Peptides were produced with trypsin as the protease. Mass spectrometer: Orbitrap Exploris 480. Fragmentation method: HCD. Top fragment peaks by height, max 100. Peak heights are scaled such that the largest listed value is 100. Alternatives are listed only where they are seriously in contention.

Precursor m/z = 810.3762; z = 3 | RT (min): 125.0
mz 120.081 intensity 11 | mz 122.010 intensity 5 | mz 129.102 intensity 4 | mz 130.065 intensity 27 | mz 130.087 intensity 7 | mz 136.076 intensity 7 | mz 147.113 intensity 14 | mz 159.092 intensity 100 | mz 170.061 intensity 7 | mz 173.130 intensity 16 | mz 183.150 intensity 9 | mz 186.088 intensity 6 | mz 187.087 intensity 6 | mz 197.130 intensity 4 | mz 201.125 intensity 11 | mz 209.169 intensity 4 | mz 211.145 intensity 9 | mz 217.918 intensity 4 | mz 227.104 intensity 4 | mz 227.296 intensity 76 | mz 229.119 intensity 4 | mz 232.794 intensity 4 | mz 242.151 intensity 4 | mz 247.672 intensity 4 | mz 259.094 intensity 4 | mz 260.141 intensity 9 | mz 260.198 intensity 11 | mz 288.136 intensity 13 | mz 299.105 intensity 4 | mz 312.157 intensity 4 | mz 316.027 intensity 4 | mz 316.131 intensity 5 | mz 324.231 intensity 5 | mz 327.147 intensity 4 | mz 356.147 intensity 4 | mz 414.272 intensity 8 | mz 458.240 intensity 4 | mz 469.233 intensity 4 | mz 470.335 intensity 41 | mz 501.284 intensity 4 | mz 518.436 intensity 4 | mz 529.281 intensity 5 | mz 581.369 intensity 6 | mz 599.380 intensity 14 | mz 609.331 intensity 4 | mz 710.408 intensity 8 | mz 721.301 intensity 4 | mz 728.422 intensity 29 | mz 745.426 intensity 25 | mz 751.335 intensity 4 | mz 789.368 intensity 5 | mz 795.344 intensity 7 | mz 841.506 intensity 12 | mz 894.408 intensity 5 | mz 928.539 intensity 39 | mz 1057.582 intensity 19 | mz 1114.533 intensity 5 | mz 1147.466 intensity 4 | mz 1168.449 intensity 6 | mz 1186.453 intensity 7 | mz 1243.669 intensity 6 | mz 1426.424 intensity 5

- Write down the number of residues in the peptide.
  Peptide length = 20 residues.

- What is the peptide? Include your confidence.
  WTGLAYDEC[Methylthio]TWESLEEPILK
Probability correct: 0.99
Could also be: none found

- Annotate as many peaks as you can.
  159.092 imm. W; 470.335 y4; 928.539 y8; 728.422 y6; 1057.582 y9; 173.130 internal-SL-CO; 147.113 y1; 599.380 y5; 288.136 b2; 841.506 y7; 260.198 y2; 201.125 internal-SL; 260.141 a2; 211.145 internal-PI; 183.150 internal-PI-CO; 710.408 y6-H2O; 130.087 y1-NH3; 1186.453 b10; 136.076 imm. Y; 1168.449 b10-H2O; 581.369 y5-H2O; 1243.669 y10; 316.131 internal-WE; 529.281 b5; 324.231 internal-PIL; 458.240 b4; 227.104 internal-EP; 469.233 internal-LEEP; 501.284 a5; 327.147 b3-H2O; 356.147 internal-EEP; 242.151 internal-GLA; 259.094 internal-EE; 129.102 y1-H2O

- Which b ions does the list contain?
  b2, b4, b5 and b10.

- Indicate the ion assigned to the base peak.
  It is imm. W at m/z 159.092: the immonium ion of tryptophan.